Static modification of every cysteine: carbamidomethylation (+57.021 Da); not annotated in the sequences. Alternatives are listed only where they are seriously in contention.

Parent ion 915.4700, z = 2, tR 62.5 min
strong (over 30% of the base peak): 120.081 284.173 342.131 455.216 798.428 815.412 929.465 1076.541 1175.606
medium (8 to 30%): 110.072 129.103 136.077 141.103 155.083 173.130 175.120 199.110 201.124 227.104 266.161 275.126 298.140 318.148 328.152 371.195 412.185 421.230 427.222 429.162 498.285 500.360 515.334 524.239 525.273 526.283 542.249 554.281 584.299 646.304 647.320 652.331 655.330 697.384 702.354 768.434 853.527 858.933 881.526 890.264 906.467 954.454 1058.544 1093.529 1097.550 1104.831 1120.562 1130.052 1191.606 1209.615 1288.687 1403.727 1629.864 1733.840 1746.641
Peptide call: ISPEDIVFMTIYHHK
Posterior probability: 0.99
Mass error: +4.0 ppm | Explained intensity: 72% | Cleavages seen: 12 of 14 | Protein match: Isopentenyl-diphosphate delta-isomerase 2 (IDI2, Q9BXS1) | Species: Homo sapiens | Precursor neutral mass: 1828.925 Da | Order not fixed by the main ion series: P3-E4, H14-K15
Annotated peaks: 110.072 (H immonium) | 120.081 (F immonium) | 129.103 (y1-H2O+) | 136.077 (Y immonium) | 173.130 (a2+) | 199.110 (internal-PE-CO) | 201.124 (b2+) | 227.104 (internal-PE) | 266.161 (y2-H2O+) | 275.126 (internal-HH) | 284.173 (y2+) | 342.131 (internal-PED) | 421.230 (y3+) | 427.222 (b4+) | 429.162 (internal-SPED) | 455.216 (internal-PEDI) | 524.239 (b5-H2O+) | 542.249 (b5+) | 554.281 (internal-PEDIV) | 584.299 (y4+) | 655.330 (b6+) | 697.384 (y5+) | 702.354 (y11++) | 798.428 (y6+) | 815.412 (y13++) | 858.933 (y14++) | 906.467 (prec-H2O++) | 929.465 (y7+) | 1058.544 (y8-H2O+) | 1076.541 (y8+) | 1175.606 (y9+) | 1288.687 (y10+) | 1403.727 (y11+)

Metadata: Source organism: Homo sapiens. Fragmentation = HCD.